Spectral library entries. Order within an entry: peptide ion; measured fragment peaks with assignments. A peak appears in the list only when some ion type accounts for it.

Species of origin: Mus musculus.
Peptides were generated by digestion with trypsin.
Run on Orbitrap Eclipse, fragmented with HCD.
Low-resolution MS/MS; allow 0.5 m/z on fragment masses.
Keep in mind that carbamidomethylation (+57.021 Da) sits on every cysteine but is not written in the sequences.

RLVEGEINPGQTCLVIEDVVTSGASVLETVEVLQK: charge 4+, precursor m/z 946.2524
185.14, Intensität 13.1 <b3++>
258.15, Intensität 12.5 <y2-NH3>
388.16, Intensität 16.7 <y3>
487.33, Intensität 13.7 <y4>
616.59, Intensität 36.7 <y5>
648.06, Intensität 20.8 <b12++>
684.50, Intensität 26.5 <b6>
698.40, Intensität 13.6 <y6-NH3>
715.35, Intensität 13.2 <y6>
727.86, Intensität 12.6 <b13++>
797.45, Intensität 33.3 <b7>
798.44, Intensität 15.1 <b7 isotope>
816.44, Intensität 29.6 <y7>
817.51, Intensität 15.5 <y7 isotope>
890.60, Intensität 14.8 <b16++>
911.43, Intensität 100.0 <b8>
912.44, Intensität 52.7 <b8 isotope>
928.52, Intensität 41.5 <y8-NH3 or y18-H2O++>
1058.61, Intensität 63.5 <y9>
1059.66, Intensität 17.4 <y9 isotope>
1062.33, Intensität 15.7 <b19++>
1065.48, Intensität 12.5 <b10>
ID confidence: firm

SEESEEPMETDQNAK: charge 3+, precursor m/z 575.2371
189.11, Intensität 48.4 <a2>
201.13, Intensität 37.6 <y2-NH3>
217.16, Intensität 70.3 <b2>
288.08, Intensität 44.2 <y5++>
328.16, Intensität 27.2 <b3-H2O>
332.13, Intensität 17.8 <y3>
346.14, Intensität 55.2 <b3>
433.25, Intensität 14.8 <b4>
443.25, Intensität 41.6 <y4-NH3>
460.26, Intensität 34.4 <y4>
517.35, Intensität 99.7 <y9++>
562.14, Intensität 17.3 <b5>
676.35, Intensität 100.0 <y6>
677.48, Intensität 17.1 <y6 isotope>
691.31, Intensität 49.3 <b6>
919.30, Intensität 21.7 <b8>
936.46, Intensität 40.4 <y8>
937.45, Intensität 13.5 <y8 isotope>
ID confidence: firm

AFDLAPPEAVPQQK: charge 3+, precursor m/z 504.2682
191.08, Intensität 31.2 <a2>
219.10, Intensität 34.9 <b2>
275.12, Intensität 15.7 <y2>
334.19, Intensität 23.7 <b3>
357.01, Intensität 14.9 <b7++>
497.37, Intensität 79.8 <y9++>
500.49, Intensität 100.0 <y4>
518.28, Intensität 14.5 <b5>
589.45, Intensität 20.4 <y11++>
670.50, Intensität 15.2 <y6>
720.33, Intensität 13.9 <y13++>
896.55, Intensität 24.9 <y8>
912.64, Intensität 17.7 <b9>
ID confidence: firm